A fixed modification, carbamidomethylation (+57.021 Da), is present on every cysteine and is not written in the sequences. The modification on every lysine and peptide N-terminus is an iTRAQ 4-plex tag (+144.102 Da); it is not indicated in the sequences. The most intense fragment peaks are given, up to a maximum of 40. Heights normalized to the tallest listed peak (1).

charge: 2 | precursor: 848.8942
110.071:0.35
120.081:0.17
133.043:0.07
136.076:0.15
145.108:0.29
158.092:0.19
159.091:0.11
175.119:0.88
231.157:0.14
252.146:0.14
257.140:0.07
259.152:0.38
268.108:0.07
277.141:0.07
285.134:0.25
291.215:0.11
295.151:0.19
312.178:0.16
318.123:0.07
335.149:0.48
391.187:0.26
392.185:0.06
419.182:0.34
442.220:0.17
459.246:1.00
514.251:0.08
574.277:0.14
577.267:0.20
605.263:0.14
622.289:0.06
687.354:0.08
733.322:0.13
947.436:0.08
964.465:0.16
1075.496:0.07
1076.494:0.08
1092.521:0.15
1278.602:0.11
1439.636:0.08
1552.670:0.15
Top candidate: NCWQNYLDFHR
Estimated confidence: 0.99
Modified residues: only the fixed ones; Chemical formula: C73[13C]3H105N22[15N]O20S; Intensity explained: 83%; Bonds covered: 9 of 10; Protein match: Cytochrome c oxidase subunit 6B1 (Cox6b1, P56391); Neutral mass: 1695.774 Da; Residues whose order the peaks leave open: N5-Y6
Fragment matches: 110.071: imm(H) | 120.081: imm(F) | 133.043: imm(C(cam)) | 136.076: imm(Y) | 145.108: intact tag | 158.092: y1-NH3 | 159.091: imm(W) | 175.119: y1 | 231.157: a1 | 257.140: int(FH-CO) | 259.152: b1 | 285.134: int(FH) | 295.151: y2-NH3 | 312.178: y2 | 391.187: a2 | 392.185: int(YLD) | 419.182: b2 | 442.220: y3-NH3 | 459.246: y3 | 574.277: y4 | 577.267: a3 | 605.263: b3 | 687.354: y5 | 733.322: b4 | 947.436: y7-NH3 | 964.465: y7 | 1075.496: y8-NH3 | 1076.494: y8-NH3 isotope | 1092.521: y8 | 1278.602: y9

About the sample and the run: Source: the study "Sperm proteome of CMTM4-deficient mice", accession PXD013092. The analysed material came from Mus musculus. The proteins underwent trypsin digestion. The measurements were made on Q Exactive.